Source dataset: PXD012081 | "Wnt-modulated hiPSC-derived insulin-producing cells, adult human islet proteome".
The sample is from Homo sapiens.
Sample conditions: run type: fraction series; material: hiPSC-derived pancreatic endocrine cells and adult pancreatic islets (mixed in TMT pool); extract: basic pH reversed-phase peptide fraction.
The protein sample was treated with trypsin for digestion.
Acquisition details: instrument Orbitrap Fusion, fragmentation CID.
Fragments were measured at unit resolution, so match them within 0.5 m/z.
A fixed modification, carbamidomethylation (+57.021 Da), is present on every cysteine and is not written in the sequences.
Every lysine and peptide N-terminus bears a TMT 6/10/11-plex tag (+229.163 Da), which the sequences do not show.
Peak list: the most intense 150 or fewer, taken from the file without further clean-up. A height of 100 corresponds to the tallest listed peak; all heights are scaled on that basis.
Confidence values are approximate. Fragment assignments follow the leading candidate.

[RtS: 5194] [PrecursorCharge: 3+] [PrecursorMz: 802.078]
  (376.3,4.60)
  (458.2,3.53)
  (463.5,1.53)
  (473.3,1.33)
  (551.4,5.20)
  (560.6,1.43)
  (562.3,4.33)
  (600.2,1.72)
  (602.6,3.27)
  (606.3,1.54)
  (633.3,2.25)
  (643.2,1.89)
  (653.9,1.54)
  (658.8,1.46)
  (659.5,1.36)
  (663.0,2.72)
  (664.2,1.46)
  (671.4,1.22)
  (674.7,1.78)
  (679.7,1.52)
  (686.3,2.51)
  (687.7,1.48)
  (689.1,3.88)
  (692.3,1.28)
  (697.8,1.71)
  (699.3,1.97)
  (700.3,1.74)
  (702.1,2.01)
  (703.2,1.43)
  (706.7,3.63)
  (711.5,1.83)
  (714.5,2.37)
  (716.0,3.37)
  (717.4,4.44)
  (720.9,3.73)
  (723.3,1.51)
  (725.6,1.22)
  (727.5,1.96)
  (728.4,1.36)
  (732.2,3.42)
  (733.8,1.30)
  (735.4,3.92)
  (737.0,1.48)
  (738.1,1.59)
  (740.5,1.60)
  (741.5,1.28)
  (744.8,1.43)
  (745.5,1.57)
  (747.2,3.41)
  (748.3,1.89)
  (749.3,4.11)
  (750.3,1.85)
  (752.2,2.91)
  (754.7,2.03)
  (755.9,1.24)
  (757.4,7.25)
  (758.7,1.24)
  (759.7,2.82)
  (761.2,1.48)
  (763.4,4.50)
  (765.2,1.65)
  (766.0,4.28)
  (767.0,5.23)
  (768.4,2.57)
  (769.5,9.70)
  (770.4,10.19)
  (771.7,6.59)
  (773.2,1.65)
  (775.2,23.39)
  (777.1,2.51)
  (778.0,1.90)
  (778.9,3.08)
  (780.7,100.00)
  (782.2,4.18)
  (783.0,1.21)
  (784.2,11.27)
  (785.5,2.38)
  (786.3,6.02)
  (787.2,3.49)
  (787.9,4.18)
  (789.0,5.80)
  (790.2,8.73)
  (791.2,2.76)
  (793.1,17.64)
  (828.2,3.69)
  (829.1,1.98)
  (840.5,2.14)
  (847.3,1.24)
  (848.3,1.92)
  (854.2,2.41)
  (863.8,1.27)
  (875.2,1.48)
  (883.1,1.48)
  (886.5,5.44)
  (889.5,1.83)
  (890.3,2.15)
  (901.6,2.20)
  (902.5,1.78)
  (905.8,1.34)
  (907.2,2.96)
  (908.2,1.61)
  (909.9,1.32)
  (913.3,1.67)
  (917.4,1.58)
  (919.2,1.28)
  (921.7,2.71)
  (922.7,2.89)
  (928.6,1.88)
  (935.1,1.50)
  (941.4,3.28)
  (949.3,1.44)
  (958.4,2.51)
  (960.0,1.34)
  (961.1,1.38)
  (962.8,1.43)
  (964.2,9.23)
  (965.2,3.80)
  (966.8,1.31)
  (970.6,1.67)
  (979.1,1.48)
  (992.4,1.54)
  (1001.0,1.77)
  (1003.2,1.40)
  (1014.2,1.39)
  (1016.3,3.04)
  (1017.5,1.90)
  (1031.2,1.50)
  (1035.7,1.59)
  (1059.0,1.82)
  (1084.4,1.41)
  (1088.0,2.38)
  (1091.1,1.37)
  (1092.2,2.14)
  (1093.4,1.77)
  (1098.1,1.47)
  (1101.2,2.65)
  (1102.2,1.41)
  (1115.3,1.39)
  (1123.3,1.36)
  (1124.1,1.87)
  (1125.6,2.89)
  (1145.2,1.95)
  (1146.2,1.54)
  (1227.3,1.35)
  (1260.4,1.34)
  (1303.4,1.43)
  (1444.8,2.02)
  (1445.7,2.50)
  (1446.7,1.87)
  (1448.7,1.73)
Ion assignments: 376.3 [y(1)], 562.3 [y(2)], 633.3 [y(3)], 964.2 [y(6)], 789.0 [y(11)++], 941.4 [b(6)], 720.9 [b(10)++], 886.5 [b(13)++], 780.7 [y(11)-NH3++], 965.2 [y(6) isotope]
Suggested sequence: IENLELM(+15.99)SQHGCNAWK (prob. 99%)
Modifications: oxidation on M7
Monoisotopic mass: 2403.2081 Da
Explained intensity: 28%
Bonds covered: 6 of 15
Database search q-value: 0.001
Protein match: Pre-mRNA-splicing factor SPF27 (BCAS2, O75934)
Location: 121-136
Protein's organism: Homo sapiens
Measured neutral mass: 2403.212 Da